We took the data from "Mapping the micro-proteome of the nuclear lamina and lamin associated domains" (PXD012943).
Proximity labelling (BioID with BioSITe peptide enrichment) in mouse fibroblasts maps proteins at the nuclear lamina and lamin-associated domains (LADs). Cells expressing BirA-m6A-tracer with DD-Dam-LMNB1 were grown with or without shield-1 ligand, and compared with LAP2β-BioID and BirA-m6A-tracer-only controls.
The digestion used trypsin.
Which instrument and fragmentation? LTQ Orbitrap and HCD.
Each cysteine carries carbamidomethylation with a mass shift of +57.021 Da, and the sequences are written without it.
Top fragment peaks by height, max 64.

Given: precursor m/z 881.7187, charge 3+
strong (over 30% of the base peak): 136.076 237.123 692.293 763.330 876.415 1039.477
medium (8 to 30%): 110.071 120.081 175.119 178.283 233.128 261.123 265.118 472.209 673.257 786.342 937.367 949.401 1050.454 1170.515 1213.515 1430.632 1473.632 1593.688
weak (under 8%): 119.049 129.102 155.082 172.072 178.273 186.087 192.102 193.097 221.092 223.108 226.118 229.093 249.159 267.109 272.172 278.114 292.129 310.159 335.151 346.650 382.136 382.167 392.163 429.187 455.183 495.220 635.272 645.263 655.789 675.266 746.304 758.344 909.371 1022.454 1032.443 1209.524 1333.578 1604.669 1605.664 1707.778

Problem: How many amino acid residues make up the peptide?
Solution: 20 residues in total.

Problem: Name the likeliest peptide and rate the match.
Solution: TYYQDEHIYPYMYLAGYHCR
ID confidence: very high

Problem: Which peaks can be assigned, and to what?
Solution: 110.071 imm. H, 136.076 imm. Y, 175.119 y(1), 193.097 internal GY-CO, 221.092 internal GY, 233.128 internal YP-CO, 237.123 a(2), 261.123 internal YP, 265.118 b(2), 267.109 internal EH, 292.129 internal YQ, 335.151 y(2), 346.650 y(5)²⁺, 382.136 internal DEH, 382.167 y(6)²⁺, 392.163 internal PYM, 429.187 internal AGYH, 455.183 y(3)-NH3, 472.209 y(3), 495.220 internal DEHI, 635.272 y(4), 655.789 b(10)²⁺, 675.266 y(5)-NH3, 692.293 y(5), 746.304 y(6)-NH3, 763.330 y(6), 876.415 y(7), 909.371 a(7), 937.367 b(7), 1022.454 y(8)-NH3, 1032.443 b(8)-H2O, 1039.477 y(8), 1050.454 b(8), 1170.515 y(9), 1213.515 b(9), 1333.578 y(10), 1430.632 y(11), 1473.632 b(11), 1593.688 y(12), 1604.669 b(12), 1605.664 b(12)+i

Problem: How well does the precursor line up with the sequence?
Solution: From the calculated m/z, 881.7192, an error of -0.6 ppm follows.

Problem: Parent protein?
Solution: Menin (Men1, O88559), residues 311 to 330.

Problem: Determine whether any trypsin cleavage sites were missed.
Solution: No missed sites.

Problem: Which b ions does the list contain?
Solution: b2, b7, b8, b9, b10, b11 and b12.